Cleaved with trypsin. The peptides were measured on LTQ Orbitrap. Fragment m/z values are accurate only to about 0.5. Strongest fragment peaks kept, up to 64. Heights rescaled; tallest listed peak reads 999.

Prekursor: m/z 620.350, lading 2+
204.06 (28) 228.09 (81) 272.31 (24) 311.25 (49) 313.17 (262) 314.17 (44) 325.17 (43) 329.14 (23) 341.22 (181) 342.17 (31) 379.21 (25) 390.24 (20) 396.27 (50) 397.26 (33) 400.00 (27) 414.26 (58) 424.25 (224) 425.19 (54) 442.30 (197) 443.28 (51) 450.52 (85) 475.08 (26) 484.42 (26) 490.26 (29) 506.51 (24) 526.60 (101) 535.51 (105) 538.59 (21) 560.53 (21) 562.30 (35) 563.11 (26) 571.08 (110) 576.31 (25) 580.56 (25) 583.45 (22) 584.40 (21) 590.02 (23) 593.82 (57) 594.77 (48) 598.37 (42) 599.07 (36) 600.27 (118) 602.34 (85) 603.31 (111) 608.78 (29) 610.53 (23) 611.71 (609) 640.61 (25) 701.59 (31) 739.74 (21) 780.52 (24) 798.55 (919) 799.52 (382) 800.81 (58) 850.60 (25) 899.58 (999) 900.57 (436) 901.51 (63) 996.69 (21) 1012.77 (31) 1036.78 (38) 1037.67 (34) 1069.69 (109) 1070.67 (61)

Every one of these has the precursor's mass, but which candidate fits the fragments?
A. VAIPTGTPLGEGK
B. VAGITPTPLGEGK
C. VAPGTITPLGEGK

Option B: VAGITPTPLGEGK. Count the b and y ions that match: 11 for A, 19 for B and 11 for C.

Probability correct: 0.99
Fragment assignments: 204.06 is y2, 228.09 is b3, 313.17 is a4, 341.22 is b4, 390.24 is y4, 414.26 is a5, 424.25 is b5-H2O, 425.19 is b5-H2O iso1, 442.30 is b5, 443.28 is b5 iso1, 450.52 is y9^2, 526.60 is y11-H2O^2, 535.51 is y11^2, 571.08 is y12^2, 600.27 is y6, 611.71 is p-H2O^2, 780.52 is y8-H2O, 798.55 is y8, 799.52 is y8 iso1, 850.60 is b9, 899.58 is y9, 900.57 is y9 iso1, 1036.78 is b11, 1069.69 is y11, 1070.67 is y11 iso1